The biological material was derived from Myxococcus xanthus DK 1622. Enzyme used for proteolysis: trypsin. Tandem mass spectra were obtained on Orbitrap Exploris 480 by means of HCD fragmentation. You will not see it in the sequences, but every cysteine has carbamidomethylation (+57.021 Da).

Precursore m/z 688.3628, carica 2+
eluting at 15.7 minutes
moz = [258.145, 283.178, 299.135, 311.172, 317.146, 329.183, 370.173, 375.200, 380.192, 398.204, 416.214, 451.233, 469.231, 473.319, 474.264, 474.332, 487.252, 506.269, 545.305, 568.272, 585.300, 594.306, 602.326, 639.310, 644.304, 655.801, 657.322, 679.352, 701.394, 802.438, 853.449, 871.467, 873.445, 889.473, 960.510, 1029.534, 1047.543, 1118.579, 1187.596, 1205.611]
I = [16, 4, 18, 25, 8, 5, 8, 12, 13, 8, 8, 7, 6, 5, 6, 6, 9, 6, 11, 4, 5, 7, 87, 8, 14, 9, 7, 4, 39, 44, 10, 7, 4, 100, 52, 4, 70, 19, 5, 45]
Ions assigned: 375.200 [y3+ +EAR], 474.264 [y4+ +V], 545.305 [y5+ +A], 602.326 [y6+ +G], 701.394 [y7+ +V], 802.438 [y8+ +T], 889.473 [y9+ +S], 960.510 [y10+ +A], 1047.543 [y11+ +S], 1118.579 [y12+ +A], 1205.611 [y13+ +S], 258.145 [b3+ +AVS], 329.183 [b4+ +A], 416.214 [b5+ +S], 487.252 [b6+ +A], 585.300 [y6-NH3+], 871.467 [y9-H2O+], 1029.534 [y11-H2O+], 1187.596 [y13-H2O+], 594.306 [y13-H2O++], 311.172 [b4-H2O+], 398.204 [b5-H2O+], 657.322 [b8-H2O+], 679.352 [prec-H2O++], 317.146 [int SASA]
Matches:
1. AVSASASTVGAVEAR - 0.99
Modified residues: none
Monoisotopic mass: 1374.7103 Da
Precursor mass error: +0.5 ppm
Intensity explained: 83%
Bonds covered: 11 of 14
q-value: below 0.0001
Protein: Tetratricopeptide repeat protein (MXAN_1423, Q1DCE3)
Organism: Myxococcus xanthus
Residues the ladder does not order: A1-V2, E13-R15